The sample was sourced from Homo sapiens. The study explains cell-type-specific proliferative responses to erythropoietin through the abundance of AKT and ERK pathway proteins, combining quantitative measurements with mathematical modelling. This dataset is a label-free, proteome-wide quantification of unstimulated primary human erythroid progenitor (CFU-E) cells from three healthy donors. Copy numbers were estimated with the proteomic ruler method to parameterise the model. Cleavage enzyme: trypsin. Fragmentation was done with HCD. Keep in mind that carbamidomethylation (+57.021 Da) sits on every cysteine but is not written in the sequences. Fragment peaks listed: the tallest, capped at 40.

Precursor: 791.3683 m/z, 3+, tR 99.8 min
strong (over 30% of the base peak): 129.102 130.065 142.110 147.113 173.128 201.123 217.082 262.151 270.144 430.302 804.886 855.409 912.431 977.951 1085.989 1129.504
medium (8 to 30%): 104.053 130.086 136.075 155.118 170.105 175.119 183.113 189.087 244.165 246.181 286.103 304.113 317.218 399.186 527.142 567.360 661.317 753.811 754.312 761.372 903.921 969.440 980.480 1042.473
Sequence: LSSEMNTSTVNSAREELMESR as its M+1 isotope 90%
PTMs: none
Formula: C93H159N29O39S2
Calculated monoisotopic mass: 2370.0791 Da
Share of listed intensity explained: 68%
Bonds covered: 11 of 20
Neutral mass: 2371.083 Da (M+1 peak)
Fragment ions: 104.05 imm M, 173.13 a2, 175.12 y1, 183.11 b2-H2O, 189.09 internal TS, 201.12 b2, 217.08 internal SE, 262.15 y2, 270.14 b3-H2O, 286.10 internal SSE-H2O, 304.11 internal SSE, 399.19 b4-H2O, 661.32 y11++, 761.37 y13++, 804.89 y14++, 855.41 y15++, 903.92 y16-NH3++, 912.43 y16++, 969.44 y17-NH3++, 977.95 y17++, 1042.47 y18++, 1085.99 y19++, 1129.50 y20++